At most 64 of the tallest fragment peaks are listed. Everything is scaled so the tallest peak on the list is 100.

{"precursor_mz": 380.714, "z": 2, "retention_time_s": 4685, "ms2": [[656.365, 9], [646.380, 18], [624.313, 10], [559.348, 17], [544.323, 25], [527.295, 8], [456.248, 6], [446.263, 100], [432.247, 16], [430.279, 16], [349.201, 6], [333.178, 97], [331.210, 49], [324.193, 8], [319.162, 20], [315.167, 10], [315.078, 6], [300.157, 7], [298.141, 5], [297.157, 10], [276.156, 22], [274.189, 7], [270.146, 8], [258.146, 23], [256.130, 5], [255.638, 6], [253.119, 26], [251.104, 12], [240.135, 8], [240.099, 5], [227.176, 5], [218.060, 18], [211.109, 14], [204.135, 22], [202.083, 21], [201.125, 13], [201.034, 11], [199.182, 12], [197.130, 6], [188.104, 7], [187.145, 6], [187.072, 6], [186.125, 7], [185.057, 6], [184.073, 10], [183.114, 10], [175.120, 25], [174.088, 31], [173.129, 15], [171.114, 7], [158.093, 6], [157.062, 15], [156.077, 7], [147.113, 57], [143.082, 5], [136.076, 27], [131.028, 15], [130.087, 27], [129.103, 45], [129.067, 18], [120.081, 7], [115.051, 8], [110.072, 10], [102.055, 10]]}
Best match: NSIIGEK
Match confidence: 0.99
Theoretical neutral mass: 759.4127 Da | Cleavages seen: 6 of 6 | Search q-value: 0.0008 | Measured neutral mass: 759.413 Da | Residues the ladder does not order: none
Ion assignments: 147.113 y1 | 276.156 y2 | 333.178 y3 | 446.263 y4 | 559.348 y5 | 646.380 y6 | 202.083 b2 | 315.167 b3 | 129.103 y1-H2O | 130.087 y1-NH3 | 258.146 y2-H2O | 184.073 b2-H2O | 185.057 b2-NH3 | 297.157 b3-H2O | 298.141 b3-NH3 | 174.088 a2 | 171.114 int(IG) | 173.129 int(SI-CO) | 183.114 int(SI-H2O) | 187.072 int(GE) | 199.182 int(II-CO) | 201.125 int(SI) | 227.176 int(II) | 300.157 int(IGE) | 102.055 imm(E)

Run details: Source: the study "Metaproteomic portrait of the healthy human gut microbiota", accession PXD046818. The protease here was trypsin. The fragmentation method was HCD, and the measurements were made on orbitrap.